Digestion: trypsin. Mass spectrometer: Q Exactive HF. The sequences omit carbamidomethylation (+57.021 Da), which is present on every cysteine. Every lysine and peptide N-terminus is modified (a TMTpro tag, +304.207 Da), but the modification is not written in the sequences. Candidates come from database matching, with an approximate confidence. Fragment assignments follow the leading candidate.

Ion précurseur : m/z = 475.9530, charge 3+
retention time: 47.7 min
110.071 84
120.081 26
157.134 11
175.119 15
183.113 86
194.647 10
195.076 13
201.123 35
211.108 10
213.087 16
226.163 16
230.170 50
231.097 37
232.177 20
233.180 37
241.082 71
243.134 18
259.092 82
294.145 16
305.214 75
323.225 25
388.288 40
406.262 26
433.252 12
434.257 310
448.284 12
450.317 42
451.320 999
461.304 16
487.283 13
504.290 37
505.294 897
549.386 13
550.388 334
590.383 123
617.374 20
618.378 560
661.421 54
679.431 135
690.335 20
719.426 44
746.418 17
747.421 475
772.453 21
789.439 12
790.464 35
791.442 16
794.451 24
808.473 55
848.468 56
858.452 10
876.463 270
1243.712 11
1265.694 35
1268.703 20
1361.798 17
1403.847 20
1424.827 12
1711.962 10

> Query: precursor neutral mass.
Computed: 1424.837 Da. Method: (m/z − 1.00728) × 3.

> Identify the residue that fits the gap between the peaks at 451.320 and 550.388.
The match is valine (V): gap 99.068, residue mass 99.068.

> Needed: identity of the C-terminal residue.
Lysine [K].

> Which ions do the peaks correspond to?
451.32 (y1), 226.16 (y1^2), 550.39 (y2), 679.43 (y3), 808.47 (y4), 434.26 (b1), 505.29 (b2), 618.38 (b3), 747.42 (b4), 876.46 (b5), 661.42 (y3-H2O), 790.46 (y4-H2O), 791.44 (y4-NH3), 487.28 (b2-H2O), 858.45 (b5-H2O), 406.26 (a1), 590.38 (a3), 719.43 (a4), 848.47 (a5), 231.10 (internal-EE-CO), 241.08 (internal-EE-H2O), 243.13 (internal-IE), 259.09 (internal-EE), 305.21 (intact tag)

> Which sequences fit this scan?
{"EAIEEVK": 0.99}

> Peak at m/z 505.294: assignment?
Ion b2 is the peak at m/z 505.294: the first 2 residues (EA), charge 1+.

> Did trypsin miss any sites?
No missed cleavages.

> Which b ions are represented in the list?
b1, b2, b3, b4 and b5.